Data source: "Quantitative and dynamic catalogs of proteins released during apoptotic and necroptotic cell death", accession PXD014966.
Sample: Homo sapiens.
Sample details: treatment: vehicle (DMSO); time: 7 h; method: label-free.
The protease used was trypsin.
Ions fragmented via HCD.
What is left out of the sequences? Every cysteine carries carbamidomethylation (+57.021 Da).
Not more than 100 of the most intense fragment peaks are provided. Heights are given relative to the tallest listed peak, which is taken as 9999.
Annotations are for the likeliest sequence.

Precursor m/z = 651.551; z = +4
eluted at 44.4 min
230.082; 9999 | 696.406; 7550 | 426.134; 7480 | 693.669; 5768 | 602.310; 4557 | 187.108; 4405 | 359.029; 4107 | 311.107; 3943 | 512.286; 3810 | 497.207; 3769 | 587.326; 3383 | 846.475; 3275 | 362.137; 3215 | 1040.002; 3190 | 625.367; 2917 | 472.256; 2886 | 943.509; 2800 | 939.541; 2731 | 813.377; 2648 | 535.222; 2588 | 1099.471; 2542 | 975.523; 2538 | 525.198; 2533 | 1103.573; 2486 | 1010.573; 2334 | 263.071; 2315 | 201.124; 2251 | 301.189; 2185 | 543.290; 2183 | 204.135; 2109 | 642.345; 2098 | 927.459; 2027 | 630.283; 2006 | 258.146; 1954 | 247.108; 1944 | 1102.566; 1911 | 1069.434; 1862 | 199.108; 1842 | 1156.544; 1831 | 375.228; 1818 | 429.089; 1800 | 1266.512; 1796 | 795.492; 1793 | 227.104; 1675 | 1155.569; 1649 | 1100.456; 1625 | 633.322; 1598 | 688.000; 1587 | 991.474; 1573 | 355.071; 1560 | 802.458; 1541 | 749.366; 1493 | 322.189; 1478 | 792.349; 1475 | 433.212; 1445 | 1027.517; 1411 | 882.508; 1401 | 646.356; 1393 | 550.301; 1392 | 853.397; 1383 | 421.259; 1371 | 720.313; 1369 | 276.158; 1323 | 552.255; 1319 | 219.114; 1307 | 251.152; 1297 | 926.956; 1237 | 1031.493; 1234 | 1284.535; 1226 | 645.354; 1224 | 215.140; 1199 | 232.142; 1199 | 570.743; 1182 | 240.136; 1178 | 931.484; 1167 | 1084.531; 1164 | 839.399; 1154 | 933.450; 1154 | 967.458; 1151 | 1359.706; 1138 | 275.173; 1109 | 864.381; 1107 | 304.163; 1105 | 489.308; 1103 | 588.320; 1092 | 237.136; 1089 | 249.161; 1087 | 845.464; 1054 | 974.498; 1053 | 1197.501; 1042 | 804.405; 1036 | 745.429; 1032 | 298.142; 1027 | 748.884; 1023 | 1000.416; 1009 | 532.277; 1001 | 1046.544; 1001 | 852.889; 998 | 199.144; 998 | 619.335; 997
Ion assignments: 276.16 is y2, 375.23 is y3, 512.29 is y4, 625.37 is y5, 696.41 is y6, 882.51 is y8, 939.54 is y9, 1010.57 is y10, 1359.71 is y13, 748.88 is y14++, 926.96 is y17++, 991.47 is y18++, 1040.00 is y19++, 693.67 is y19+++, 311.11 is b2, 426.13 is b3, 525.20 is b4, 258.15 is y2-H2O, 804.41 is y15-NH3++, 1031.49 is y19-NH3++, 247.11 is b2-CH4SO, 362.14 is b3-CH4SO, 497.21 is a4, 322.19 is internal ALH, 421.26 is internal VALH, 720.31 is internal PENNQH, 927.46 is y17++ isotope
Interpretation: YM[+15.9949]DVPENNQHGYEAGSVALHVEK (prob. 99%)
PTMs: oxidation on M2
Explained intensity: 35%
Bond coverage: 15 of 22
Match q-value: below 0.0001
From protein: Dipeptidyl peptidase 9 (DPP9, Q86TI2)
Location: 770-792